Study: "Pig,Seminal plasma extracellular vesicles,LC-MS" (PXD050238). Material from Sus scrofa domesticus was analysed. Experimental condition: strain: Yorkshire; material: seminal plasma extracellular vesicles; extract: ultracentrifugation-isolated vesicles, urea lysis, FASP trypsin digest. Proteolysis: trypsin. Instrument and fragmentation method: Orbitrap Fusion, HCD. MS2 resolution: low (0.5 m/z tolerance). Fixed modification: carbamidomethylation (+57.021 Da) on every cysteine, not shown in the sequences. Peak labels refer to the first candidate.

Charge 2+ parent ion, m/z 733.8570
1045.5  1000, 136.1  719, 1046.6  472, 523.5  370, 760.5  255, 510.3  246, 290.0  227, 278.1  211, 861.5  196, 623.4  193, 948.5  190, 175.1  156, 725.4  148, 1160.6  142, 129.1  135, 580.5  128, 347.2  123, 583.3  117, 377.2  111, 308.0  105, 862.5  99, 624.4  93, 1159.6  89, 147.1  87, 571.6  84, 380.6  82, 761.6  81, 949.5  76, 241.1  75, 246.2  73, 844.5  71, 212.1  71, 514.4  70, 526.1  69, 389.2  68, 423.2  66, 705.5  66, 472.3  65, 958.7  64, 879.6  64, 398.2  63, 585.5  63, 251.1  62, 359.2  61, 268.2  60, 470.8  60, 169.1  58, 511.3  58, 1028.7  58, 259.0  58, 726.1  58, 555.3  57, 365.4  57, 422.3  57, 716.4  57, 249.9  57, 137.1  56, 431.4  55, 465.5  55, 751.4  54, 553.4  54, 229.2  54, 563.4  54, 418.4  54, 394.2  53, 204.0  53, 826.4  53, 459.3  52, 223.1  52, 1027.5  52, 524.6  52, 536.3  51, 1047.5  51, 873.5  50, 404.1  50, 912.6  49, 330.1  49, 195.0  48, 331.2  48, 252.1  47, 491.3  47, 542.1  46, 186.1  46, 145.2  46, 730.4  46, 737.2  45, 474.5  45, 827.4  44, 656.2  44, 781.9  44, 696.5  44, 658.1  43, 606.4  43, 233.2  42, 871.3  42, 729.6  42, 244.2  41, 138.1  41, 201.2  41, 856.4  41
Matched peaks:
immonium Y: 136.1
b2+: 145.2
y1+: 175.1
y2-NH3+: 229.2
y2+: 246.2
b3-H2O+: 290.0
b3+: 308.0
y3+: 347.2
a4+: 394.2
b4-H2O+: 404.1
a5+: 491.3
y4+: 510.3
y4+ 13C: 511.3
y9++: 523.5
y10++: 580.5
y5+: 623.4
y5+ 13C: 624.4
y6+: 760.5
y6+ 13C: 761.6
b8-H2O+: 826.4
y7+: 861.5
y7+ 13C: 862.5
y8+: 948.5
y8+ 13C: 949.5
y9-H2O+: 1027.5
y9+: 1045.5
y9+ 13C: 1046.6
y10+: 1159.6
Likeliest peptide: GSYNPSTHIYTAR
Chance of being right: 99%
Also possible: none
Precursor error: +3.0 ppm
Explained intensity: 54%
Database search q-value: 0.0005
Observed mass: 1465.699 Da
Residues whose order the peaks leave open: G1-S2